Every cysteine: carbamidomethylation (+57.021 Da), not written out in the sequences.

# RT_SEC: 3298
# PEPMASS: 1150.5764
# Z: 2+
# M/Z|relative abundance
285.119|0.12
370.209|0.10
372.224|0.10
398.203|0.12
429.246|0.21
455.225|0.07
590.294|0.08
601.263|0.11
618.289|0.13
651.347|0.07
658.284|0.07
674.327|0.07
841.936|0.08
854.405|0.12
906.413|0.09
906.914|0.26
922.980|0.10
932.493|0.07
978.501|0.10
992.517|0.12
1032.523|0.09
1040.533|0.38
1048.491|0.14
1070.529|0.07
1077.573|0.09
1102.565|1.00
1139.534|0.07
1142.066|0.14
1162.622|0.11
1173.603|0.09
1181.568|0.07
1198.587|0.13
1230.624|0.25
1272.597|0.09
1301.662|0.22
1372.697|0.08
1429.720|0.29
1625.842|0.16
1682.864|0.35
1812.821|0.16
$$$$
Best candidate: GYP[+15.9949]GNIGPVGAAGAP[+15.9949]GP[+15.9949]HGPVGPAGK
Confidence in the match: 20%
Close rivals: GYP[+15.9949]GNIGPVGAAGAP[+15.9949]GPHGP[+15.9949]VGPAGK, 20%
Precursor neutral mass: 2299.138 Da
Matched peaks (first sequence):
- 285.119: internal P[+15.9949]GN
- 372.224: y4
- 398.203: internal P[+15.9949]GNI
- 429.246: y5
- 455.225: internal P[+15.9949]GNIG
- 590.294: a6
- 601.263: b6-NH3
- 618.289: b6
- 658.284: b7-NH3
- 841.936: y20++
- 854.405: b9-NH3
- 932.493: y10
- 1040.533: y24++
- 1070.529: b12
- 1102.565: y12
- 1142.066: p-NH3++
- 1173.603: y13
- 1181.568: b14-NH3
- 1198.587: b14
- 1230.624: y14
- 1301.662: y15
- 1372.697: y16
- 1429.720: y17
- 1625.842: y19
- 1682.864: y20

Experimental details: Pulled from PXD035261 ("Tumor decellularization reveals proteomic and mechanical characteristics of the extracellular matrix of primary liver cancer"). Organism of origin: Homo sapiens. The study characterizes the extracellular matrix of primary liver cancers (hepatocellular carcinoma and cholangiocarcinoma) by decellularizing tumor and adjacent liver tissue and profiling the matrix proteome, alongside mechanical testing. Tumor and adjacent non-tumor matrix scaffolds from patients were analyzed by label-free proteomics, some with repeat injections. Digestion: trypsin. The instrument was Orbitrap Fusion Lumos, and the fragmentation method was HCD.